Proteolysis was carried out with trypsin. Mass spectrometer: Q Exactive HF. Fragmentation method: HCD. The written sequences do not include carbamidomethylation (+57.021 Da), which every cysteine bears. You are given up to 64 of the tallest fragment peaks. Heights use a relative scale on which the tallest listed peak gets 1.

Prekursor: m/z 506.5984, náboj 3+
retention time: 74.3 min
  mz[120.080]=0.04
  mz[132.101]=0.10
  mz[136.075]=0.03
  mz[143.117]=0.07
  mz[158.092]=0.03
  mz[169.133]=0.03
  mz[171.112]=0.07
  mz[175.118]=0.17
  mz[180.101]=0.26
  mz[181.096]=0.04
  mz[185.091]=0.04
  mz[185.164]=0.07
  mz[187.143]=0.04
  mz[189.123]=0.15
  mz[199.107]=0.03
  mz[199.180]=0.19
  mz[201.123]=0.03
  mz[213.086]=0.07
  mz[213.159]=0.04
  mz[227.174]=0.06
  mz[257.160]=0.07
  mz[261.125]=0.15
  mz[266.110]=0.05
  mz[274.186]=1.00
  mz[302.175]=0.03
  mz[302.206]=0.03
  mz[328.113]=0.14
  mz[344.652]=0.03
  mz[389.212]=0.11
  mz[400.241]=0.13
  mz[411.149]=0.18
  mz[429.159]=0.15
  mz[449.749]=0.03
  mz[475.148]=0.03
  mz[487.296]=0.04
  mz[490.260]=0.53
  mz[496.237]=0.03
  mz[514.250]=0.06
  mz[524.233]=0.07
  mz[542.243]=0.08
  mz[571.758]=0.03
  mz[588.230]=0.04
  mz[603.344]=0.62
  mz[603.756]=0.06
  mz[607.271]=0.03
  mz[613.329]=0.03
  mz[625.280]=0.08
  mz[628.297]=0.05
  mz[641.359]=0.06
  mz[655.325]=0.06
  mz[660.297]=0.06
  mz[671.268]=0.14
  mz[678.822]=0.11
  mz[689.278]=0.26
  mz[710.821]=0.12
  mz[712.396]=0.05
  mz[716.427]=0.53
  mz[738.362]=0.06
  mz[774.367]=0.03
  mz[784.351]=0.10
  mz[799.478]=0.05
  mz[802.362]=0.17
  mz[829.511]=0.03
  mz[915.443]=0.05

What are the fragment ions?
175.118,y1 +R
274.186,y2 +V
389.212,y3 +D
490.260,y4 +T
603.344,y5 +I
302.175,y5++
716.427,y6 +L
829.511,y7 +I
261.125,b2 +LM[Oxidation]
588.230,b5 +PDD
689.278,b6 +T
802.362,b7 +I
915.443,b8 +L
158.092,y1-NH3
257.160,y2-NH3
524.233,b5-CH4SO
625.280,b6-CH4SO
671.268,b6-H2O
738.362,b7-CH4SO
784.351,b7-H2O
774.367,a7
185.091,internal PD-CO
199.180,internal IL-CO
213.086,internal PD
227.174,internal IL
328.113,internal PDD
429.159,internal PDDT
475.148,internal M[Oxidation]PDD
542.243,internal PDDTI
655.325,internal PDDTIL

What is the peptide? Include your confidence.
#1 LM[Oxidation]PDDTILITDVR (99%)

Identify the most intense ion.
For m/z 274.186, the assignment is y2: the last 2 residues (VR), charge 1+.

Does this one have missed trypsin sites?
Missed sites: 0.